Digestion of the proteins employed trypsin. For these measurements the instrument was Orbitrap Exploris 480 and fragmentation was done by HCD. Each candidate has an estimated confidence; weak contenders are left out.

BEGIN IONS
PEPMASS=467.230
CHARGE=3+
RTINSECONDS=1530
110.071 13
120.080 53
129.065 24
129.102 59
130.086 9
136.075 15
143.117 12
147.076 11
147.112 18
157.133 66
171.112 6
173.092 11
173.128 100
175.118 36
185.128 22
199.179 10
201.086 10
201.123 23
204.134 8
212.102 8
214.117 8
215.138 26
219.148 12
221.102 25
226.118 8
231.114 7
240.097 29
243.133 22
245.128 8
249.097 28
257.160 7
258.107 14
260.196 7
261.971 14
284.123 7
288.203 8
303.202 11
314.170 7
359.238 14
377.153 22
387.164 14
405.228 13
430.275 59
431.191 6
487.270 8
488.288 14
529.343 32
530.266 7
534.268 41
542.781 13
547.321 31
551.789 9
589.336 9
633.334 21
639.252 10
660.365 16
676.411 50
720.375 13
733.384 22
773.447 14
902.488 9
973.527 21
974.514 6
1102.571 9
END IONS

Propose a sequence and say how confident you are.
1. (-17.03)-QHQFDKVEMVR (prob. 99%)

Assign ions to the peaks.
immonium H 110.071 | immonium F 120.080 | y1 175.118 | a2 221.102 | b2 249.097 | y2-NH3 257.160 | b3 377.153 | y3 405.228 | y4 534.268 | y5 633.334 | b5 639.252
Probable co-eluting peptide: ALIEAELEQQKK [z=3] - y1 147.112 | b2 185.128 | y5 660.365 | y6 773.447 | y7 902.488 | y8 973.527 | y9 1102.571